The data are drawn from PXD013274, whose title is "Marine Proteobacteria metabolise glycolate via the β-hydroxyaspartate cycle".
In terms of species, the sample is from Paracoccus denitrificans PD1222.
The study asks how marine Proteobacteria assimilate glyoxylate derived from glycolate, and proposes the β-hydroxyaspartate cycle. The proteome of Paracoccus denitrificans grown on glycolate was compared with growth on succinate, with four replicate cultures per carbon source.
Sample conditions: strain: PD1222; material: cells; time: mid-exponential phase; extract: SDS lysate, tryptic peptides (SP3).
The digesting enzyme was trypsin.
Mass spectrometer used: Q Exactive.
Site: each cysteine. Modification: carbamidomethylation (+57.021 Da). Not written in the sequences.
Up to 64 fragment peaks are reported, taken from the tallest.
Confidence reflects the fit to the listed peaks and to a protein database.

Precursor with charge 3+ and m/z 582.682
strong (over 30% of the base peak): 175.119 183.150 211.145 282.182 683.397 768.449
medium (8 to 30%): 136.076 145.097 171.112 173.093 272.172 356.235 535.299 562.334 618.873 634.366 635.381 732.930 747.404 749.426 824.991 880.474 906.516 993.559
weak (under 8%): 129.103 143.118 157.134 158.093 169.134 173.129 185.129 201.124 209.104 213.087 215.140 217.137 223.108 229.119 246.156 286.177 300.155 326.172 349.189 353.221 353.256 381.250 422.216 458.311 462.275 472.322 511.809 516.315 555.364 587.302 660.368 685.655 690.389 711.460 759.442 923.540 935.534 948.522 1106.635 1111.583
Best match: PLAVELTVPDRPIGIR, almost certain
Molecular formula: C79H136N22O22; Calculated monoisotopic mass: 1745.0200 Da; Explained intensity: 70%; Cleavages seen: 12 of 15; Order taken from the database: P9-D10, I13-I15
Marked peaks:
175.12  y1+
458.31  y4+
555.36  y5+
711.46  y6+
356.24  y6++
923.54  y8+
462.28  y8++
511.81  y9++
562.33  y10++
618.87  y11++
683.40  y12++
732.93  y13++
768.45  y14++
824.99  y15++
211.15  b2+
282.18  b3+
381.25  b4+
158.09  y1-NH3+
906.52  y8-NH3+
1106.64  y10-NH3+
759.44  y14-H2O++
183.15  a2+
353.26  a4+
143.12  int(AV-CO)
157.13  int(LA-CO)
171.11  int(AV)
173.13  int(TV-CO)
185.13  int(LA)
201.12  int(TV)
213.09  int(PD)
215.14  int(LT)
229.12  int(VE)
300.16  int(AVE)